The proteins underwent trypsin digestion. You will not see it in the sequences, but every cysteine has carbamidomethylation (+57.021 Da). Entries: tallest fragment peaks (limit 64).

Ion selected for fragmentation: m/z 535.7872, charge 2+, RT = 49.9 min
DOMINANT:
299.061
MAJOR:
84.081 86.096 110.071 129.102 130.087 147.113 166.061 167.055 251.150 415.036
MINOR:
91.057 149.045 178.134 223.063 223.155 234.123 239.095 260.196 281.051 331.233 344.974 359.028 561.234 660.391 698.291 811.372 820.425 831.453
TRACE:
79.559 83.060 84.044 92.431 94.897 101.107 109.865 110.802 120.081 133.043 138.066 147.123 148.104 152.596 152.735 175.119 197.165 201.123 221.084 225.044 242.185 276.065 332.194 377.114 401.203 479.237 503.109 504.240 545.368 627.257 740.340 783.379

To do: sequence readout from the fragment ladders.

From precursor m/z 535.7872 and charge 2+, the neutral mass comes to 1069.560 Da.

y ladder (C-terminus first), start = water + proton (19.018):
y1 147.113: +128.095 = K
y2 260.196: +113.083 = L/I
y3 331.233: +71.037 = A
y5 545.368: +214.135 = possibly L/I + T
y6 660.391: +115.023 = D
y7 820.425: +160.034 = C(+57.02)
What is left from the last y ion to MH+: 250.14 = possibly H + L/I

b ions: N-terminus first, starting mass one proton (1.007):
b2 251.150: +250.143 = possibly H + L/I
b? 627.257: +376.107 = a gap, not read here
b? 740.340: +113.083 = L/I
b? 811.372: +71.032 = A
Spacing between the final b ion and MH+ minus water: 241.18 = possibly K + L/I

Given the precursor mass, the b ion at 627.257 and the y ion at 545.368 break bonds that are 101.05 apart: T

So far the sequence reads <250.143>CDTLALK, with masses in place of the unread parts. L = Leu or Ile.

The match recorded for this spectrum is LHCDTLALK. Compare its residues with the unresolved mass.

250.143: LH, 250.143 by calculation
Its calculated mass is 1069.559 Da, and the precursor gives 1069.560.

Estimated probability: 99%
Annotated peaks: 84.081 (immonium K-17), 86.096 (immonium L/I), 101.107 (immonium K), 110.071 (immonium H), 129.102 (y1-18), 130.087 (y1-17), 133.043 (immonium C(cam)), 147.113 (y1), 223.155 (a2), 242.185 (y2-18), 251.150 (b2), 260.196 (y2), 331.233 (y3), 377.114 (internal CDT), 401.203 (internal DTLA), 479.237 (y8^2+), 545.368 (y5), 627.257 (b5), 660.391 (y6), 740.340 (b6), 783.379 (a7), 811.372 (b7), 820.425 (y7)